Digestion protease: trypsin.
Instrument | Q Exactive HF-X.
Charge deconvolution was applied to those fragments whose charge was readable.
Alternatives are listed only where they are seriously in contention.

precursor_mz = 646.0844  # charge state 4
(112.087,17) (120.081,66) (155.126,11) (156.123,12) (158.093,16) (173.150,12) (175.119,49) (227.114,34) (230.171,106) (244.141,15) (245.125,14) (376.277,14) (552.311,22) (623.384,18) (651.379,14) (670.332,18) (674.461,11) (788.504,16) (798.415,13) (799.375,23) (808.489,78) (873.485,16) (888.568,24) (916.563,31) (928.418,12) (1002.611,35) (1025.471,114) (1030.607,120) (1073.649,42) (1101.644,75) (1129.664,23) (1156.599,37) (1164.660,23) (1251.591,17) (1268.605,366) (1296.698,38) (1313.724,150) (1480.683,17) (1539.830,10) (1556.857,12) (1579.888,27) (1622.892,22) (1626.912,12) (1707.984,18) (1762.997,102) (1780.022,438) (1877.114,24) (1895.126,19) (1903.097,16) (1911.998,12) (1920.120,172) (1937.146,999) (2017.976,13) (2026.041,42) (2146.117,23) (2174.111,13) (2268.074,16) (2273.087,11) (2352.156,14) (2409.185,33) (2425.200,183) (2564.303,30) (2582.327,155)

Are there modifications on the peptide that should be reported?
Yes, the peptide has a TMT 6/10/11-plex tag on the N-terminus and a TMT 6/10/11-plex tag on K2.

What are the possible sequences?
(+229.16)-SK(+229.16)NQNAPDSRPEENFFSR [0.99]

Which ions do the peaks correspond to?
175.12: y1, 670.33: y5, 799.38: y6, 928.42: y7, 1025.47: y8, 1268.61: y10, 1480.68: y12, 674.46: b2, 788.50: b3, 916.56: b4, 1030.61: b5, 1101.64: b6, 1313.72: b8, 1556.86: b10, 1912.00: b13, 2026.04: b14, 158.09: y1-NH3, 244.14: y2-H2O, 245.13: y2-NH3, 1296.70: b8-NH3, 1539.83: b10-NH3, 888.57: a4, 1002.61: a5, 1073.65: a6, 112.09: imm. R-NH3, 120.08: imm. F, 230.17: intact tag

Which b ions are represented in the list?
b2, b3, b4, b5, b6, b8, b10, b13 and b14.

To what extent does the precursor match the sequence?
Expected m/z 646.0844; deviation -0.1 ppm.

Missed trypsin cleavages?
Uncut after K2; total 1.

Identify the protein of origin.
Regulator of nonsense transcripts 2 (UPF2, Q9HAU5), residues 146 to 163.